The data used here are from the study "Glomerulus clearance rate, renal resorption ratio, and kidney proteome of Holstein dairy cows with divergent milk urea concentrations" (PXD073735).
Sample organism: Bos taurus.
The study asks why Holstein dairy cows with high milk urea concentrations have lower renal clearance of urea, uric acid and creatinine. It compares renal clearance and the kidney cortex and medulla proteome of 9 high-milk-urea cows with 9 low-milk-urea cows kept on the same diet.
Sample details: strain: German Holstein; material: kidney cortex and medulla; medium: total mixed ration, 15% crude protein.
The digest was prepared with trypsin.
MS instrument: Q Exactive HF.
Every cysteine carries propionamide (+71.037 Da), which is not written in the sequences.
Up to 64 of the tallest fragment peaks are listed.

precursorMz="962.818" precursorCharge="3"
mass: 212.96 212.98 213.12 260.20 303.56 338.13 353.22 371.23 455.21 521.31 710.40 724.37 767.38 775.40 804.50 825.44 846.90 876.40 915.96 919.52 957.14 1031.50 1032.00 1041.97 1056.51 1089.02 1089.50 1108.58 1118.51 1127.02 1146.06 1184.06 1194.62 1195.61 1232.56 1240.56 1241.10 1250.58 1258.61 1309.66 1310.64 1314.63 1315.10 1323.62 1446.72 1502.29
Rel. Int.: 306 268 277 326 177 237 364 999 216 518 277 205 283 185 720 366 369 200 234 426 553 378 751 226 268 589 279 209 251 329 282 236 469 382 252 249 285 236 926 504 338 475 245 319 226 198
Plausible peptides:
  KIEPELDGSSPVTSHDSSTN[+0.9840]GLINFIK | 0.99
PTMs: deamidation on N20
Elemental formula: C125H200N32O46
Monoisotopic mass: 2885.4294 Da
Share of listed intensity explained: 67%
Bond coverage: 13 of 26
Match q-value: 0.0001
Organism: Bos taurus
Precursor neutral mass: 2885.432 Da
Order not fixed by the main ion series: K1-E3, P4-L6, G8-S10, P11-T13, S17-T19, G21-L22, N24-F25, I26-K27
Fragment assignments: 260.20 = y2; 353.22 = b3-H2O; 371.23 = b3; 455.21 = internal-PELD; 521.31 = y4; 710.40 = b6; 767.38 = y14 2+; 804.50 = y7; 825.44 = b7; 846.90 = b16 2+; 915.96 = y17 2+; 919.52 = y8; 957.14 = p-NH3 3+; 1031.50 = y20 2+; 1032.00 = y20 2+ isotope; 1041.97 = b20 2+; 1056.51 = b10; 1089.02 = y21 2+; 1118.51 = b22-NH3 2+; 1127.02 = b22 2+; 1194.62 = y11; 1258.61 = y24 2+; 1309.66 = y12; 1314.63 = y25-NH3 2+; 1446.72 = y13